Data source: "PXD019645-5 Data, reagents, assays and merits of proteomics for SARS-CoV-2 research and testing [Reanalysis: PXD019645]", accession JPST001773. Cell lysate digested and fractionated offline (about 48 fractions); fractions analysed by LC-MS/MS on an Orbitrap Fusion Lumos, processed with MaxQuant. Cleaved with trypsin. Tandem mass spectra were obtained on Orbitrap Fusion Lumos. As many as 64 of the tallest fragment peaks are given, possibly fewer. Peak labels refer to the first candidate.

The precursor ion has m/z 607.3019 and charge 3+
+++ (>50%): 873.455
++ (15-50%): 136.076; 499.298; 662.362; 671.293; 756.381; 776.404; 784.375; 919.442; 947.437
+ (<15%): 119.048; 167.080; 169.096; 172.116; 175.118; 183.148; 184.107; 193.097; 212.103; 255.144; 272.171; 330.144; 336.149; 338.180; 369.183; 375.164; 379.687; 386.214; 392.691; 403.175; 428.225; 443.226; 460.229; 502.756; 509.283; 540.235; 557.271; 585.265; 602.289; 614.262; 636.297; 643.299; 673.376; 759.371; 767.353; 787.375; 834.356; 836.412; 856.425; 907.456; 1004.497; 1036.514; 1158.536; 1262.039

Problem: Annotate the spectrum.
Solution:
ion	m/z
y7	873.46
b7	784.38
a7	756.38
b8	947.44
imm. Y	136.08
a8	919.44
y6	776.40
y5	662.36
b6	671.29
y4	499.30
y7-NH3	856.43
internal-PN	212.10
y3	386.21
y2	272.17
y8	1036.51
internal-YPN	375.16
y3-NH3	369.18
y2-NH3	255.14
b10	1158.54
b3	403.18
internal-PN-CO	184.11
y14-NH3(2+)	836.41
y6-NH3	759.37
b7(2+)	392.69
y1	175.12
a6	643.30
internal-PNYLN	602.29
b6(2+)	336.15
b7-NH3	767.35

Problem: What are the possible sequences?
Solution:
#1 MDRPNGLYPNYLNPR (confident, 99%)

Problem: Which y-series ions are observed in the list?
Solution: y1, y2, y3, y4, y5, y6, y7 and y8.